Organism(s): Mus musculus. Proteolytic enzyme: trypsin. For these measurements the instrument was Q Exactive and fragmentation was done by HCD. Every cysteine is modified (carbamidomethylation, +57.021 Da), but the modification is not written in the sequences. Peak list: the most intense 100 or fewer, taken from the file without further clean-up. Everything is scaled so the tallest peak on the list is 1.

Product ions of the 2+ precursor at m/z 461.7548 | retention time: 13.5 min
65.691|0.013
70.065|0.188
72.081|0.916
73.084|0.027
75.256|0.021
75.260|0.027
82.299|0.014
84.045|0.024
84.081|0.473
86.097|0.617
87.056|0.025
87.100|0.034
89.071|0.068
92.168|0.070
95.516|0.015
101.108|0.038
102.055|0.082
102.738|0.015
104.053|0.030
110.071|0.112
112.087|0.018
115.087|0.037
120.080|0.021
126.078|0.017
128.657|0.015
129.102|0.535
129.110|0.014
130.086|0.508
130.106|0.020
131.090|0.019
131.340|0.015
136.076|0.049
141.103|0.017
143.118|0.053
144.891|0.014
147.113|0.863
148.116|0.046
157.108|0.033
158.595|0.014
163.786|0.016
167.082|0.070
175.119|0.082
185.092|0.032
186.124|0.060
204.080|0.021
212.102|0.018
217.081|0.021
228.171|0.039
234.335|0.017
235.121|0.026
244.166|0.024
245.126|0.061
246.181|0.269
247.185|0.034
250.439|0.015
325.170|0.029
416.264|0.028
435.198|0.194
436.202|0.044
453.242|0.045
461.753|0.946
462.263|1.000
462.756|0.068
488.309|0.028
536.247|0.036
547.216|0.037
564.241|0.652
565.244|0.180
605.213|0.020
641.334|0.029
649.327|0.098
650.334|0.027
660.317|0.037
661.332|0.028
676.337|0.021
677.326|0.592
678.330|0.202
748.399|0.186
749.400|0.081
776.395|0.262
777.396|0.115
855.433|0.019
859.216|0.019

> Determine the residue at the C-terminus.
K = lysine.

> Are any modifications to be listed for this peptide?
No.

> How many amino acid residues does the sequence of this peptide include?
It contains 7 residues.

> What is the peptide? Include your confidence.
RYDEIVK (0.90)

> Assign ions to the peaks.
147.113 is y1, 246.181 is y2, 488.309 is y4, 435.198 is b3, 564.241 is b4, 677.326 is b5, 776.395 is b6, 129.102 is y1-H2O, 130.086 is y1-NH3, 228.171 is y2-H2O, 547.216 is b4-NH3, 536.247 is a4, 649.327 is a5, 748.399 is a6, 453.242 is p-NH3^2+, 461.753 is p^2+, 72.081 is imm(V), 84.045 is imm(E-H2O), 84.081 is imm(K-NH3), 86.097 is imm(L/I), 101.108 is imm(K), 102.055 is imm(E), 112.087 is imm(R-NH3), 136.076 is imm(Y), 73.084 is imm(V) isotope, 87.100 is imm(L/I) isotope, 130.106 is y1-H2O isotope, 131.090 is y1-NH3 isotope, 148.116 is y1 isotope, 247.185 is y2 isotope, 436.202 is b3 isotope, 565.244 is b4 isotope, 650.334 is a5 isotope, 678.330 is b5 isotope, 749.400 is a6 isotope, 777.396 is b6 isotope

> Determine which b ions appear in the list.
b3, b4, b5 and b6.

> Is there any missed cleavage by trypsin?
Number missed: 1, directly after R1.

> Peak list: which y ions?
y1, y2 and y4.

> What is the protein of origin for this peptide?
Elongation factor 1-alpha 2 (Eef1a2, P62631), residues 166 to 172.